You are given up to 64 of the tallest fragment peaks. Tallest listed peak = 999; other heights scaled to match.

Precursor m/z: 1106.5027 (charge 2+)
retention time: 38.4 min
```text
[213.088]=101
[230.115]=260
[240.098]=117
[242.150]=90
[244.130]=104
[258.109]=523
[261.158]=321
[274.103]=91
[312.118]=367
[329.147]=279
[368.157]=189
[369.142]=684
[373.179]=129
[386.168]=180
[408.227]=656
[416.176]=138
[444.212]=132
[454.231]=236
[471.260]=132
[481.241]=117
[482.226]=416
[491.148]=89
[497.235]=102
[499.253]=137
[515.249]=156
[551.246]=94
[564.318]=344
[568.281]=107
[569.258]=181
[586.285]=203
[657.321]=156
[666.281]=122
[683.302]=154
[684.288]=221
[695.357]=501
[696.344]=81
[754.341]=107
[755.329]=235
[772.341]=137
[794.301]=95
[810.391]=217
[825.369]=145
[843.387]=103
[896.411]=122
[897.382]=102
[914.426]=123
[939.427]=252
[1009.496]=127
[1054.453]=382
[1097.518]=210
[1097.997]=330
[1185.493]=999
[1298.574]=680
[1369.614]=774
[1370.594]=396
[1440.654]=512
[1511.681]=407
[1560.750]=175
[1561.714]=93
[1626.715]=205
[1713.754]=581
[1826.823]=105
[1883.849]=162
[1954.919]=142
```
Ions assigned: 261.158 (y2+), 408.227 (y3+), 564.318 (y5+), 695.357 (y6+), 810.391 (y7+), 939.427 (y8+), 1054.453 (y9+), 1185.493 (y10+), 1298.574 (y11+), 1369.614 (y12+), 1440.654 (y13+), 1511.681 (y14+), 1626.715 (y15+), 1713.754 (y16+), 1826.823 (y17+), 1883.849 (y18+), 258.109 (b2+), 329.147 (b3+), 386.168 (b4+), 499.253 (b5+), 586.285 (b6+), 772.341 (b8+), 843.387 (b9+), 914.426 (b10+), 244.130 (y2-NH3+), 240.098 (b2-H2O+), 312.118 (b3-NH3+), 368.157 (b4-H2O+), 369.142 (b4-NH3+), 481.241 (b5-H2O+), 482.226 (b5-NH3+), 568.281 (b6-H2O+), 569.258 (b6-NH3+), 683.302 (b7-H2O+), 684.288 (b7-NH3+), 754.341 (b8-H2O+), 755.329 (b8-NH3+), 825.369 (b9-H2O+), 896.411 (b10-H2O+), 1009.496 (b11-H2O+), 230.115 (a2+), 471.260 (a5+), 1097.997 (precursor-NH3++), 242.150 (AGL internal), 274.103 (SDA internal), 491.148 (MDED internal)
Call: QEAGLSDAAAIMDEDMGVFNK
Match probability: 99%
Also possible: none found
Bond coverage: 17 of 20 | Order not fixed by the main ion series: Q1-E2, G17-V18, N20-K21

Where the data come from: The sample: organism: Plasmodium falciparum; strain: NF54; extract: streptavidin pull-down of biotinylated proteins; method: nanoLC-MS/MS Orbitrap Exploris 480 DDA positive mode. The peptides come from proteins digested with trypsin. Precursors were fragmented using HCD.